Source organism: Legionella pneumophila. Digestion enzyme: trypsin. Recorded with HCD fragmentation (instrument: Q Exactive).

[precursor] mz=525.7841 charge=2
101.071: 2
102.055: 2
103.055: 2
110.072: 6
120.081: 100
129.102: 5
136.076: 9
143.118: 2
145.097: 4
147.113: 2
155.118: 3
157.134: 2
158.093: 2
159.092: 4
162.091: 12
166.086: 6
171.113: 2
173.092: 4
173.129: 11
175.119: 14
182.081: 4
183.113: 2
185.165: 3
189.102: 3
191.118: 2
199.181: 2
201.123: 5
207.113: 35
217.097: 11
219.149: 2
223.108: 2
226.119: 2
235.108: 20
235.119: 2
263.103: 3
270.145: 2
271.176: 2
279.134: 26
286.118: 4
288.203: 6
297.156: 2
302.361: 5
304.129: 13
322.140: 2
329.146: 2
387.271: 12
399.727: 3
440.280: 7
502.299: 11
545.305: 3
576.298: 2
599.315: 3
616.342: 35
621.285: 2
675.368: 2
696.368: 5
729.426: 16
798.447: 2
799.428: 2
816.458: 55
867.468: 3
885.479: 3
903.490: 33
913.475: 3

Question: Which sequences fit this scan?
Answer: FSSLNDVIR
ID confidence: secure
Other candidates: nothing close

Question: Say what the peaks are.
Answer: 120.08 -> immonium F, 158.09 -> y1-NH3, 173.13 -> int. SL-CO, 175.12 -> y1, 183.11 -> int. SL-H2O, 201.12 -> int. SL, 207.11 -> a2, 217.10 -> b2-H2O, 235.11 -> b2, 271.18 -> y2-NH3, 288.20 -> y2, 304.13 -> b3-H2O, 322.14 -> b3, 329.15 -> int. NDV, 387.27 -> y3, 399.73 -> y7-H2O++, 502.30 -> y4, 599.32 -> y5-NH3, 616.34 -> y5, 729.43 -> y6, 798.45 -> y7-H2O, 799.43 -> y7-NH3, 816.46 -> y7, 885.48 -> y8-H2O, 903.49 -> y8

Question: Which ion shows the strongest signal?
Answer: At m/z 120.081 the ion is immonium F, which denotes the immonium ion of phenylalanine.